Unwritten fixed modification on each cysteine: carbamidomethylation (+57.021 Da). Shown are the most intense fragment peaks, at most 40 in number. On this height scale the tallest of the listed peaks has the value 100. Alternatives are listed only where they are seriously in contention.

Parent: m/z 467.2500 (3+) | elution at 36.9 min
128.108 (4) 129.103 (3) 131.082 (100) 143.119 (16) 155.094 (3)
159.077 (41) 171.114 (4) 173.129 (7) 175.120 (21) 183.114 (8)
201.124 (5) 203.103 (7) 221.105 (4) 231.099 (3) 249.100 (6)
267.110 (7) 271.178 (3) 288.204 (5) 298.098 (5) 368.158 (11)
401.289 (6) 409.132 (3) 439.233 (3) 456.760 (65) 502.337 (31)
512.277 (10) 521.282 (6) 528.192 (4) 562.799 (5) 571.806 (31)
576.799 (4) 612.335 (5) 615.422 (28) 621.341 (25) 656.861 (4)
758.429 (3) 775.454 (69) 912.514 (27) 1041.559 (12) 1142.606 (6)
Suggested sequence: SAVTEHCITLLR 0.99
Modified residues: only the fixed ones; Bond coverage: 11 of 11; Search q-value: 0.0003; Precursor neutral mass: 1398.728 Da; Cleavage: one end was not made by the enzyme; Order not fixed by the main ion series: none
Assigned peaks: 131.082 = a2, 143.119 = internal-AV-CO, 159.077 = b2, 171.114 = internal-AV, 173.129 = internal-VT-CO, 175.120 = y1, 183.114 = internal-VT-H2O, 201.124 = internal-VT, 203.103 = internal-TE-CO, 231.099 = internal-TE, 249.100 = internal-EH-H2O, 267.110 = internal-EH, 271.178 = y2-NH3, 288.204 = y2, 298.098 = internal-HC, 368.158 = internal-TEH, 401.289 = y3, 456.760 = y7^2, 502.337 = y4, 512.277 = y8-H2O^2, 521.282 = y8^2, 528.192 = internal-TEHC, 562.799 = y9-H2O^2, 571.806 = y9^2, 612.335 = y10-H2O^2, 615.422 = y5, 621.341 = y10^2, 656.861 = y11^2, 758.429 = y6-NH3, 775.454 = y6, 912.514 = y7, 1041.559 = y8, 1142.606 = y9

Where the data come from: The proteins were cleaved with trypsin. MS/MS on Orbitrap Exploris 480, fragmentation by HCD.